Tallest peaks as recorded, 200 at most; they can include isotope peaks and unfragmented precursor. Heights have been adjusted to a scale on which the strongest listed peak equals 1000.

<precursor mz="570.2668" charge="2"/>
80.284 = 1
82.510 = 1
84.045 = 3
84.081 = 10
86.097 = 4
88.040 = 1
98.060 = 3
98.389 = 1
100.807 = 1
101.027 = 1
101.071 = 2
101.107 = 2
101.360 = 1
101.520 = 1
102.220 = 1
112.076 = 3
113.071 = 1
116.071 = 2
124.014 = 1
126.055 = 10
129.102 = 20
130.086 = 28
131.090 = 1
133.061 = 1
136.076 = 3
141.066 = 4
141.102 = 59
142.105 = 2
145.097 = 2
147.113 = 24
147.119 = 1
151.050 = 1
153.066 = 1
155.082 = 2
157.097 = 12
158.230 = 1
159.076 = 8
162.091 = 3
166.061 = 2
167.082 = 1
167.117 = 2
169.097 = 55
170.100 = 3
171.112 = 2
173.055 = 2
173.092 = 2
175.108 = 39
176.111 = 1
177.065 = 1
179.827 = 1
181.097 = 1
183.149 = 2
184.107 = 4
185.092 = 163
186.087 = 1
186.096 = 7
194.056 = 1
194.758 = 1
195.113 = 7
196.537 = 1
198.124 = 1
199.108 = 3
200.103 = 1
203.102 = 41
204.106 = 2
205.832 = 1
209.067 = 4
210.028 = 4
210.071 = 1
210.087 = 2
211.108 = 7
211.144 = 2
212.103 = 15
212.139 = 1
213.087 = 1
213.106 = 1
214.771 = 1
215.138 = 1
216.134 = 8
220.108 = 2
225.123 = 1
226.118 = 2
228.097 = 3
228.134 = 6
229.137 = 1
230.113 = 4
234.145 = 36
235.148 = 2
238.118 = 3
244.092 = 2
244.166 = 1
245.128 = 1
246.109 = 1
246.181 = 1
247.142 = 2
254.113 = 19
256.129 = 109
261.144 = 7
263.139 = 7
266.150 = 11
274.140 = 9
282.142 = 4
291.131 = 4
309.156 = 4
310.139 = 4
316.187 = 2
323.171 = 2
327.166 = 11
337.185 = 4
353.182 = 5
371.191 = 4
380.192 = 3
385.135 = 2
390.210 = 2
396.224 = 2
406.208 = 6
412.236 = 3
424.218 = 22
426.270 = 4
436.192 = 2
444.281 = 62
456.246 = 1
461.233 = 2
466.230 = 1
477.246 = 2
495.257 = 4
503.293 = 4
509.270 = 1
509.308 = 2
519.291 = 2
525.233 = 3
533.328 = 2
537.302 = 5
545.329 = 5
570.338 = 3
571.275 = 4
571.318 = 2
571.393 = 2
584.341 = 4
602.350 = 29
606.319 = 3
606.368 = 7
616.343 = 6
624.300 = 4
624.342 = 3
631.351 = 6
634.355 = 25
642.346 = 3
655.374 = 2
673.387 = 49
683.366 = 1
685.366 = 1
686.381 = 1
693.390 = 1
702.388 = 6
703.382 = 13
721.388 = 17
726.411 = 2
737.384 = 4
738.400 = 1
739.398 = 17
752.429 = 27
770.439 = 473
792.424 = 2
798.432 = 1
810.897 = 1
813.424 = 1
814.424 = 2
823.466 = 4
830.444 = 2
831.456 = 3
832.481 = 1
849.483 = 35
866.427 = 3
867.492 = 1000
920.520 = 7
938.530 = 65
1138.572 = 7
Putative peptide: DGTELVM[+15.9949]SGSK
Confidence in the match: low
Observed mass: 1138.519 Da
Identified fragments:
mz,ion
84.045,immonium E-H2O
84.081,immonium K-NH3
86.097,immonium L/I
88.040,a1
101.107,immonium K
129.102,y1-H2O
130.086,y1-NH3
131.090,y1-NH3 M+1
147.113,y1
173.055,b2
216.134,y2-H2O
234.145,y2
235.148,y2 M+1
246.109,a3
254.113,y5-H2O++
274.140,y3-NH3
385.135,b4-H2O
461.233,y5-CH4SO
525.233,y5
624.300,y6
673.387,y7-CH4SO
737.384,y7
866.427,y8

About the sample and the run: The sample originates from Nitrososphaera viennensis EN76. The proteins had been digested by trypsin. Run on Q Exactive HF. Peaks come from MaxQuant's processed lists, in which most multiply charged fragments are given as 1+.